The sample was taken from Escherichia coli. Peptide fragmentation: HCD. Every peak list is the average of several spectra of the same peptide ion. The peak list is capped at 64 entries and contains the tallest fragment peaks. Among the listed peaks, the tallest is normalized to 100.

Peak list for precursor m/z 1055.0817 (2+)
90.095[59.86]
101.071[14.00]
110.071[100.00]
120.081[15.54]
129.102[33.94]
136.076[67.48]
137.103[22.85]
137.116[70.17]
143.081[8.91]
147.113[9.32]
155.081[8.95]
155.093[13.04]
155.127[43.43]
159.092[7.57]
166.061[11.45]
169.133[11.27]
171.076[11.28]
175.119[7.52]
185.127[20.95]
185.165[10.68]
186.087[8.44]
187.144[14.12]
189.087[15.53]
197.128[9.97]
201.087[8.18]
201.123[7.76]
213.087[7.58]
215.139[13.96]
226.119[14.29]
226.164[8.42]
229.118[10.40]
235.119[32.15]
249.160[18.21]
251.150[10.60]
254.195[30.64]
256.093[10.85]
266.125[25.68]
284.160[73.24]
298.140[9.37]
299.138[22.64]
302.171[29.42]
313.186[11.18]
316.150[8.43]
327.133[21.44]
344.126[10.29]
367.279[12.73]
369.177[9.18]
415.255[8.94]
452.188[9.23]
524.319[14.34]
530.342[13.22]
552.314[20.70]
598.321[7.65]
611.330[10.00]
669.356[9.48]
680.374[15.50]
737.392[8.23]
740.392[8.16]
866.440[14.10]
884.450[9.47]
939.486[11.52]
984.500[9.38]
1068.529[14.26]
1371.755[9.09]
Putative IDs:
  STLIHQGEK(+8)AETLYYIVK(+8) | confident
Cleavages seen: 11 of 17; Protein: DNA-binding transcriptional dual regulator CRP (crp, P0ACJ8); Protein positions: 28-45; Protein's organism: Escherichia coli; Order not fixed by the main ion series: S1-T2, K9-Y14
Peaks accounted for: 101.071 = Q immonium, 110.071 = H immonium, 136.076 = Y immonium, 137.116 = y1-H2O, 155.127 = y1, 171.076 = b2-H2O, 189.087 = b2, 254.195 = y2, 284.160 = b3-H2O, 302.171 = b3, 367.279 = y3, 415.255 = b4, 452.188 = int. HQGE, 524.319 = a5, 530.342 = y4, 552.314 = b5, 680.374 = b6, 737.392 = b7, 866.440 = b8